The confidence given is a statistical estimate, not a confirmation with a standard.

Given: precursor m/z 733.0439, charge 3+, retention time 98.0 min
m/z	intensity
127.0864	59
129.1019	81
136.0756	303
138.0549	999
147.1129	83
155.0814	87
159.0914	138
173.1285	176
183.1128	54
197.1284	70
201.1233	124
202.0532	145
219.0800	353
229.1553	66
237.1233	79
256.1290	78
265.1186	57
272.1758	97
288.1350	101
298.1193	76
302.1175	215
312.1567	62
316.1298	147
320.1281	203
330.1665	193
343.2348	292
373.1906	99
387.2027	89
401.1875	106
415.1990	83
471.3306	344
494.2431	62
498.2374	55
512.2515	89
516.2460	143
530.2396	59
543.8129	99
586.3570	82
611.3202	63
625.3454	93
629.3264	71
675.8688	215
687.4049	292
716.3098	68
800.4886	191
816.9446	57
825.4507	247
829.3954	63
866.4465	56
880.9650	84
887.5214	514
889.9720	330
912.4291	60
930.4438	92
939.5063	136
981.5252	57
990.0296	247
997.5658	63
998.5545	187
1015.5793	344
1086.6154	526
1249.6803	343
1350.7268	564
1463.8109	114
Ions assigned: 147.1129 (y1), 343.2348 (y3), 471.3306 (y4), 586.3570 (y5), 687.4049 (y6), 800.4886 (y7), 887.5214 (y8), 1015.5793 (y9), 1086.6154 (y10), 543.8129 (y10++), 1249.6803 (y11), 625.3454 (y11++), 1350.7268 (y12), 675.8688 (y12++), 1463.8109 (y13), 825.4507 (y14++), 889.9720 (y15++), 939.5063 (y16++), 990.0296 (y17++), 219.0800 (b2), 320.1281 (b3), 129.1019 (y1-H2O), 229.1553 (y2-NH3), 997.5658 (y9-H2O), 998.5545 (y9-NH3), 816.9446 (y14-NH3++), 880.9650 (y15-H2O++), 981.5252 (y17-NH3++), 155.0814 (b2-CH4SO), 256.1290 (b3-CH4SO), 302.1175 (b3-H2O), 401.1875 (b4-H2O), 716.3098 (b6-H2O), 829.3954 (b7-H2O), 930.4438 (b8-H2O), 173.1285 (internal-TV-CO), 183.1128 (internal-TV-H2O), 197.1284 (internal-PV), 201.1233 (internal-TV), 237.1233 (internal-TY-CO), 265.1186 (internal-TY), 288.1350 (internal-EW-CO), 298.1193 (internal-EW-H2O), 312.1567 (internal-TVE-H2O), 316.1298 (internal-EW), 330.1665 (internal-TVE), 415.1990 (internal-VEW), 516.2460 (internal-TVEW), 136.0756 (Y immonium), 159.0914 (W immonium)
Call: AM[+15.9949]TVEWITYAQSLTDKPVK (confidence 99%)
Formula: C99H157N23O31S
Calculated mass: 2196.1137 Da
Precursor error: -1.7 ppm
Matched intensity: 81%
From protein: 5-methyltetrahydropteroyltriglutamate--homocysteine methyltransferase (metE, P9WK07)
Protein positions: 537-555
Residues whose order the peaks leave open: A1-M2, P17-V18

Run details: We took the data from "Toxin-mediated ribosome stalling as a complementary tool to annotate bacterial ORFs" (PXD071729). Taxon: Mycobacterium tuberculosis H37Rv. Protease for the digest: trypsin. The instrument was Orbitrap Eclipse.